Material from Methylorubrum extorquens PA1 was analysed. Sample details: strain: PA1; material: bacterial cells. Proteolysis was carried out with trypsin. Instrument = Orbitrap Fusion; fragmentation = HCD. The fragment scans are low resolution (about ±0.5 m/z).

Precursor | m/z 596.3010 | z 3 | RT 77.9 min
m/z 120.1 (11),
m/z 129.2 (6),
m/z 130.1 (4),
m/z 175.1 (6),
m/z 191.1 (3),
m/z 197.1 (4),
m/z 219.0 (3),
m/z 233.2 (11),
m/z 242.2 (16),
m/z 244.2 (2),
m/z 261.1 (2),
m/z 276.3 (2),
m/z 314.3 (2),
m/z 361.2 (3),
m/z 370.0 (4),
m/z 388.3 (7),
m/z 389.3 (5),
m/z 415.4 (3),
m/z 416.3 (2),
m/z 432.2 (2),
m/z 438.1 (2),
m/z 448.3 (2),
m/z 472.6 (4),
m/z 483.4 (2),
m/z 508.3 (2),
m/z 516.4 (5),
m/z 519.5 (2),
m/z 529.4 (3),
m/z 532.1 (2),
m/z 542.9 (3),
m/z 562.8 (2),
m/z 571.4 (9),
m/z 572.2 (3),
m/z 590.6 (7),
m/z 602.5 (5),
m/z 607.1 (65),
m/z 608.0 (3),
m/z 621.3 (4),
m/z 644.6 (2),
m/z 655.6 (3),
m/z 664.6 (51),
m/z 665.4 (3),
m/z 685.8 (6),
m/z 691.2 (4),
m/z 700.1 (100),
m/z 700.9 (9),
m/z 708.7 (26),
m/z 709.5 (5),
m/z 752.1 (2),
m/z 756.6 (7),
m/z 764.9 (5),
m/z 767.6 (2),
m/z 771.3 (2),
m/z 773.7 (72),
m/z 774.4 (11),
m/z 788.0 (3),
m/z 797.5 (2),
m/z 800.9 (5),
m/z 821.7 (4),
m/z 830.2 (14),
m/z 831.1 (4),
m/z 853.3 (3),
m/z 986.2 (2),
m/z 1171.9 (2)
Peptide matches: {"GALFADAGTLFGYDGRR": "99%"}
Theoretical neutral mass: 1785.8798 Da
Error: +0.7 ppm
Explained intensity: 63%
Cleavages seen: 9 of 16
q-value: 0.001
Protein: Outer membrane protein assembly factor BamA (bamA, A0A2N9ASX0)
Residues: 750-766
Order not shown by the fragments: G1-A2, T9-D14, G15-R16
Peak labels: imm. F 120.1 | b2 129.2 | y1 175.1 | b3 242.2 | y3 388.3 | a5 432.2 | y9++ 542.9 | y10++ 571.4 | y11++ 607.1 | y12++ 664.6 | y13++ 700.1 | y14++ 773.7 | y15++ 830.2